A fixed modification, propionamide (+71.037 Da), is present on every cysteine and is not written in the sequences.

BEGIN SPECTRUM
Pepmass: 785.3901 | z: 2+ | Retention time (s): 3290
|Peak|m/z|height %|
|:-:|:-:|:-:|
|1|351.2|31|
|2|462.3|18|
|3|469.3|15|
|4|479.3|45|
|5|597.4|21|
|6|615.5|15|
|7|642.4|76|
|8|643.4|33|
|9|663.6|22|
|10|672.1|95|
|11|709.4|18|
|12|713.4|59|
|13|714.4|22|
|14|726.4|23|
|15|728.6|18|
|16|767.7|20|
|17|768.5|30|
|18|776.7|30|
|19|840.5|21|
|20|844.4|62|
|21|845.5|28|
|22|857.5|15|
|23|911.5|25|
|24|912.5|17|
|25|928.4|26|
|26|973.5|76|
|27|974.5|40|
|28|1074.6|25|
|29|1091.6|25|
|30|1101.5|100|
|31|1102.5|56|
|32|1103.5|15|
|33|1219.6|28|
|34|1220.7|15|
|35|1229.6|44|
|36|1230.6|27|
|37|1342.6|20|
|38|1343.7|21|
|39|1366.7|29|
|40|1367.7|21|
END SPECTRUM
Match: LNLQQEMAYQFGK (firm)
Elemental formula: C70H108N18O21S; Calculated mass: 1568.7657 Da; Precursor mass error: -0.0 ppm; Explained intensity: 92%; Measured neutral mass: 1568.766 Da; Order taken from the database: L1-N2, G12-K13
Fragment annotation: 1101.5: y9; 672.1: y11++; 973.5: y8; 642.4: y5; 844.4: y7; 713.4: y6; 1102.5: y9 isotope; 479.3: y4; 1229.6: y10; 974.5: y8 isotope; 643.4: y5 isotope; 351.2: y3; 776.7: prec-H2O++; 1366.7: b11; 845.5: y7 isotope; 1219.6: b10; 1230.6: y10 isotope; 928.4: b8; 911.5: b8-NH3; 1074.6: b9-NH3; 1091.6: b9; 726.4: b6; 714.4: y6 isotope; 597.4: b5; 1367.7: b11 isotope; 1343.7: y11 isotope; 840.5: b7-NH3; 1342.6: y11; 709.4: b6-NH3; 462.3: y4-NH3; 912.5: b8-NH3 isotope; 1220.7: b10 isotope; 469.3: b4; 857.5: b7; 615.5: y10++

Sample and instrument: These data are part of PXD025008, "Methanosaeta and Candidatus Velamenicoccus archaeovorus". Recorded for this sample: run type: fraction series; organism: Methanosaeta and Candidatus Velamenicoccus archaeovorus (enrichment culture); material: cells; medium: methanogenic medium with limonene as carbon source; fraction: gel slice 02. Enzyme used for proteolysis: trypsin. The measurements used LTQ Orbitrap Velos as the mass spectrometer and CID for fragmentation. Fragment masses are of low resolution, good to about 0.5 m/z.